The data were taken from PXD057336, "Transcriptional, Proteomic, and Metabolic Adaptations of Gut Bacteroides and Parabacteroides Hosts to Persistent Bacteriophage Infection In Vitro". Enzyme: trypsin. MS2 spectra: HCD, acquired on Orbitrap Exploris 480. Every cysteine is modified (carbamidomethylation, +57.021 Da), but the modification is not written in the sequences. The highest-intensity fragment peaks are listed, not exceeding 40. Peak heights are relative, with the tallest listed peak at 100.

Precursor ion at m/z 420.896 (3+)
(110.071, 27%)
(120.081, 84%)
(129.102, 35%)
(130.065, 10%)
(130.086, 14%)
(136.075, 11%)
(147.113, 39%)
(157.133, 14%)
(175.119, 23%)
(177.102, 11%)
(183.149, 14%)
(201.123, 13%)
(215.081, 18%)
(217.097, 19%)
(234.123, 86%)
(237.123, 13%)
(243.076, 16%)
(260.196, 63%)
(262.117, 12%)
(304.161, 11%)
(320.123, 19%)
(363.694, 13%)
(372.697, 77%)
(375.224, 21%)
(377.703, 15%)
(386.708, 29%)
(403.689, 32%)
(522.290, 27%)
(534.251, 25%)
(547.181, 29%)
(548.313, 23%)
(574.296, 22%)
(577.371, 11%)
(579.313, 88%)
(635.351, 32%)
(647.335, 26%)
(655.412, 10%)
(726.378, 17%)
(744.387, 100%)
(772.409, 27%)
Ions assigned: 175.119 = y(1); 548.313 = y(4); 635.351 = y(5); 772.409 = y(6); 386.708 = y(6)(2+); 574.296 = y(9)(2+); 377.703 = y(6)-H2O(2+); 201.123 = a(2); 110.071 = immonium H; 120.081 = immonium F; 136.075 = immonium Y
Match: LDFIHSPYIR (confident)
Formula: C60H89N15O15; Calculated mass: 1259.6663 Da; Share of listed intensity explained: 26%; Backbone bonds with an ion: 5 of 9; Observed mass: 1259.666 Da; Order taken from the database: D2-I4, P7-I9
Probable co-eluting peptide: NFGFDLK, charge 2, m/z 420.72; its peaks: 147.113 = y(1); 260.196 = y(2); 262.117 = b(2); 375.224 = y(3); 522.290 = y(4); 579.313 = y(5); 726.378 = y(6)